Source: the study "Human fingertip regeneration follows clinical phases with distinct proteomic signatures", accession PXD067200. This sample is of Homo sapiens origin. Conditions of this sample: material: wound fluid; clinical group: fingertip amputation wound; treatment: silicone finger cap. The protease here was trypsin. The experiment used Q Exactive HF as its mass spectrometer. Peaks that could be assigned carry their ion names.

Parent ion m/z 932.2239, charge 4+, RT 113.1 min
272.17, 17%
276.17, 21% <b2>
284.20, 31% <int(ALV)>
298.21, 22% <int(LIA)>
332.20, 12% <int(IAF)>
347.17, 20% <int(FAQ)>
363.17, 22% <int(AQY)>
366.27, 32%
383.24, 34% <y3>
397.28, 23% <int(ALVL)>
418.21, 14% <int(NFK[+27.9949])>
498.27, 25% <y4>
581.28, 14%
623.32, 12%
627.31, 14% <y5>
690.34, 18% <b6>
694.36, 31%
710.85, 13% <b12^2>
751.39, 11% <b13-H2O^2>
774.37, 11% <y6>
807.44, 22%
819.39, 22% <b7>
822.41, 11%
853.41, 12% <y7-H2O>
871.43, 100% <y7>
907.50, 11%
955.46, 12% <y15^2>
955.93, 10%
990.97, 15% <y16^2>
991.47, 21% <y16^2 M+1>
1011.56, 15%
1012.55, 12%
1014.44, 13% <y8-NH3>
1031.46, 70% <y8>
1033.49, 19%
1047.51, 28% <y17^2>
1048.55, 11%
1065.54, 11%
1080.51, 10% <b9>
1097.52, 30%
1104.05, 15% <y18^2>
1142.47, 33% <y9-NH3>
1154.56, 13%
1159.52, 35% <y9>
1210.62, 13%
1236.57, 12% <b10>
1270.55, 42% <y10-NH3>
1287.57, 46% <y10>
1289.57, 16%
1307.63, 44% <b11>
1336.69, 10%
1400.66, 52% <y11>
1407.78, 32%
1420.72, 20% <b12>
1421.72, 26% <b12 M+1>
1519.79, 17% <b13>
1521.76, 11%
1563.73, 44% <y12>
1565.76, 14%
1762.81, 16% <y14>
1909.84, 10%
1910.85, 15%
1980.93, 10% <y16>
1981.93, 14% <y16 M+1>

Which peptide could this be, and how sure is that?
1. FKDLGEENFK[+27.9949]ALVLIAFAQYLQQC[+57.0215]PFEDHVK (0.90)

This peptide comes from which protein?
Albumin (ALB, P02768), residues 35 to 65.

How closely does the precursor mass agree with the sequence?
The deviation from the calculated m/z of 932.2223 is +1.8 ppm.

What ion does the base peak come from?
It is y7 at m/z 871.43: the last 7 residues (PFEDHVK), charge 1+.

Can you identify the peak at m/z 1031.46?
m/z: 1031.46 | Ion: y8 | Description: the last 8 residues (CPFEDHVK), charge 1+